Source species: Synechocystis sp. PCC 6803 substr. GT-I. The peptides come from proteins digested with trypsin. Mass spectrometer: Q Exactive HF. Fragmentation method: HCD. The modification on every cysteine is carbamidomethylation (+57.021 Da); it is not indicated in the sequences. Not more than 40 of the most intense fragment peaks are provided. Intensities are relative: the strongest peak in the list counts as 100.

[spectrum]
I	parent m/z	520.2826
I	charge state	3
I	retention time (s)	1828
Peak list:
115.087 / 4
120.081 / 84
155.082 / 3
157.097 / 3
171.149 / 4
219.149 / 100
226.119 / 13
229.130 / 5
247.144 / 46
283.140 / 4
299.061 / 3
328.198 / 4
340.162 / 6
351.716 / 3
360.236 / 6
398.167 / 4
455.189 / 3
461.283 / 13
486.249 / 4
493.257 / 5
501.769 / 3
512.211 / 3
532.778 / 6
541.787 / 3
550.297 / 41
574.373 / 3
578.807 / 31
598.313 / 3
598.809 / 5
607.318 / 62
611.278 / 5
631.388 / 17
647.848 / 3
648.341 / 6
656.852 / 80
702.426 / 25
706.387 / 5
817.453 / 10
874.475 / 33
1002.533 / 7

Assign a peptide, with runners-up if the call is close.
FVVGGPQGDAGLTGRK
Posterior probability: 99%

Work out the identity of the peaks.
120.081 is imm. F | 155.082 is int. GP | 157.097 is int. VG | 219.149 is a2 | 226.119 is int. PQ | 247.144 is b2 | 283.140 is int. GPQ | 328.198 is b3-H2O | 340.162 is int. GGPQ | 351.716 is y7++ | 360.236 is y3 | 398.167 is int. PQGD | 461.283 is y4 | 493.257 is y10-NH3++ | 501.769 is y10++ | 541.787 is y11-NH3++ | 550.297 is y11++ | 574.373 is y5 | 578.807 is y12++ | 598.313 is y13-H2O++ | 598.809 is y13-NH3++ | 607.318 is y13++ | 631.388 is y6 | 647.848 is y14-H2O++ | 648.341 is y14-NH3++ | 656.852 is y14++ | 702.426 is y7 | 706.387 is y15++ | 817.453 is y8 | 874.475 is y9 | 1002.533 is y10

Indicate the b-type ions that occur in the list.
b2.

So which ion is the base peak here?
That's a2 at m/z 219.149, in other words the first 2 residues (FV), charge 1+, minus CO.